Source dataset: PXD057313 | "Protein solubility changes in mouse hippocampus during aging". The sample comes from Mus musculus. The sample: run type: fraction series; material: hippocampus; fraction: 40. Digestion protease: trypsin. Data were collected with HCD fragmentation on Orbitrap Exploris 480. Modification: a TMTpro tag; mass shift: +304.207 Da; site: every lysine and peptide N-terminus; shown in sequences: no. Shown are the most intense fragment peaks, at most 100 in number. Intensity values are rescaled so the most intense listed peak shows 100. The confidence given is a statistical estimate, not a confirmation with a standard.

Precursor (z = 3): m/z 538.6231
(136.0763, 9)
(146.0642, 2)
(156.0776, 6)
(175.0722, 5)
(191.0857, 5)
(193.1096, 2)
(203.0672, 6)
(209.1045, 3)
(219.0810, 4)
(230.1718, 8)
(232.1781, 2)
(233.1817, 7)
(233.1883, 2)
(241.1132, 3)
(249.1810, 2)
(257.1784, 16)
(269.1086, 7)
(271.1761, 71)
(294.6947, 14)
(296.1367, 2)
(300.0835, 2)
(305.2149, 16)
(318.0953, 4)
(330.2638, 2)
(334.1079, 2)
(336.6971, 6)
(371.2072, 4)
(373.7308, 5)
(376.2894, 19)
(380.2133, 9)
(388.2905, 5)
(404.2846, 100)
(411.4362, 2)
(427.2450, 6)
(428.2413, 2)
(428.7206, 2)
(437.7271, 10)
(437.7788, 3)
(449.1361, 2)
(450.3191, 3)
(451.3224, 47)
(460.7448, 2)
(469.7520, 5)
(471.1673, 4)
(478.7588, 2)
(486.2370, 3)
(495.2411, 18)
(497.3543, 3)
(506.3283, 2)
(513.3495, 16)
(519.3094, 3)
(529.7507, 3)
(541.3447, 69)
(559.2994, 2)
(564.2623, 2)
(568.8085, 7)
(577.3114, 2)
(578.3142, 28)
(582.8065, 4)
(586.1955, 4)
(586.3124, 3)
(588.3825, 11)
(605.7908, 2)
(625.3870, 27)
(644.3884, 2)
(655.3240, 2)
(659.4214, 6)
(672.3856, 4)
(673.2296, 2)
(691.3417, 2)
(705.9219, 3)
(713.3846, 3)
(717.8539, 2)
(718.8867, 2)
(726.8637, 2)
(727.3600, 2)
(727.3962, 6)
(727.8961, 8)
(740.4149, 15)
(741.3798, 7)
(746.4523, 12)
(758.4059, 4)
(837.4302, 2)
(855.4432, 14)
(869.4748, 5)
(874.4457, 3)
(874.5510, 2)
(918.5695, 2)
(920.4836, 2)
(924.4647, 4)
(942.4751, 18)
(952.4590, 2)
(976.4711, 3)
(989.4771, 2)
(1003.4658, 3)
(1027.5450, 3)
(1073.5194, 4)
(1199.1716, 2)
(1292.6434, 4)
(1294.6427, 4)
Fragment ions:
* 175.0722 = internal SS
* 191.0857 = internal MS-CO
* 203.0672 = internal SD
* 219.0810 = internal MS
* 241.1132 = internal HM-CO
* 269.1086 = internal HM
* 271.1761 = b_2 2+
* 300.0835 = internal SDD-H2O
* 305.2149 = cleaved tag
* 318.0953 = internal SDD
* 334.1079 = internal MSD
* 336.6971 = b_3 2+
* 371.2072 = b_4-H2O 2+
* 376.2894 = a_1
* 380.2133 = b_4 2+
* 404.2846 = b_1
* 428.7206 = b_5-H2O 2+
* 437.7271 = b_5 2+
* 449.1361 = internal MSDD
* 451.3224 = y_1
* 471.1673 = internal HMSD
* 486.2370 = b_6-H2O 2+
* 495.2411 = b_6 2+
* 513.3495 = a_2
* 529.7507 = b_7-H2O 2+
* 541.3447 = b_2
* 605.7908 = y_8 2+
* 625.3870 = y_3
* 644.3884 = a_3
* 672.3856 = b_3
* 740.4149 = y_4
* 837.4302 = y_5-H2O
* 855.4432 = y_5
* 874.4457 = b_5
* 924.4647 = y_6-H2O
* 942.4751 = y_6
* 989.4771 = b_6
* 1073.5194 = y_7
Proposed sequence: VHMSDDSSK
Reliability: confident
PTMs: only the fixed ones | Chemical formula: C55[13C]14H114N14[15N]4O23S | Calculated monoisotopic mass: 1612.8376 Da | Precursor mass error: +6.1 ppm | Share of listed intensity explained: 66% | Cleavages seen: 7 of 8 | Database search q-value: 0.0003 | Source protein: Ras association (RalGDS/AF-6) and pleckstrin homology domains 1 (Raph1, F2Z3U3) | Position in protein: 276-284 | Precursor neutral mass: 1612.847 Da | Order not shown by the fragments: none